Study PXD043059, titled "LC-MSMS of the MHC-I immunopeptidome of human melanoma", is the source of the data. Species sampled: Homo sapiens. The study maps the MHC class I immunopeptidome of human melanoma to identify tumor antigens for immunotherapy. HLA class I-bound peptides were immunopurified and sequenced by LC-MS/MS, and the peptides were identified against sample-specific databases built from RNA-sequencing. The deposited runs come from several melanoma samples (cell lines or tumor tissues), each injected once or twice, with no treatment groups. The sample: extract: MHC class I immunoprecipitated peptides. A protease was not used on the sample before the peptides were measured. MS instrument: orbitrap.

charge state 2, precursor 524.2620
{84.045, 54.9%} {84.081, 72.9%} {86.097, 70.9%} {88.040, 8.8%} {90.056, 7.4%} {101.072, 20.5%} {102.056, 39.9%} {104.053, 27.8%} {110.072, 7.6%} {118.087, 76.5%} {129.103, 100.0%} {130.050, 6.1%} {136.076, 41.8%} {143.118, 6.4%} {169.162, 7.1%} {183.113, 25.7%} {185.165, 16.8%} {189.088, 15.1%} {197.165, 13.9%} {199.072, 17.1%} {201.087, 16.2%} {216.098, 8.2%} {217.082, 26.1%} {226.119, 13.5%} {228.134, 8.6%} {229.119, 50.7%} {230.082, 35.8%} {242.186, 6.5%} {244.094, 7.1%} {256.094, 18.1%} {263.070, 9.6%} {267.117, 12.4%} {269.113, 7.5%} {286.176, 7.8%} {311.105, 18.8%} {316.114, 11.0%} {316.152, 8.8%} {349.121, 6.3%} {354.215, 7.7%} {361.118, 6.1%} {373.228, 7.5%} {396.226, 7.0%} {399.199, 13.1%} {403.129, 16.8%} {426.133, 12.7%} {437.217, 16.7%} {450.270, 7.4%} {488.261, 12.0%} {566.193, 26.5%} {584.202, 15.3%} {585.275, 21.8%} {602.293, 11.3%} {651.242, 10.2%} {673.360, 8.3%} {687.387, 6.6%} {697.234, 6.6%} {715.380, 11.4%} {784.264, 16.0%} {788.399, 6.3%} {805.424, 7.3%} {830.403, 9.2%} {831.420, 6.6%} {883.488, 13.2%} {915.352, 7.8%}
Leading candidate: KLMDNIDQA
Posterior probability: 99%
PTMs: none
Formula: C43H74N12O16S
Calculated mass: 1046.5066 Da
Bonds covered: 7 of 8
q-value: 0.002
Source protein: Procollagen galactosyltransferase 2 (COLGALT2, Q8IYK4)
Organism: Homo sapiens
Precursor neutral mass: 1046.509 Da
Explained peaks: 90.06 [y1+], 242.19 [b2+], 373.23 [b3+], 488.26 [b4+], 602.29 [b5+], 715.38 [b6+], 830.40 [b7+], 201.09 [y2-NH3+], 316.11 [y3-NH3+], 585.28 [b5-NH3+], 687.39 [a6+], 84.05 [immonium Q-NH3], 84.08 [immonium K-NH3], 86.10 [immonium L/I], 88.04 [immonium D], 101.07 [immonium Q], 104.05 [immonium M]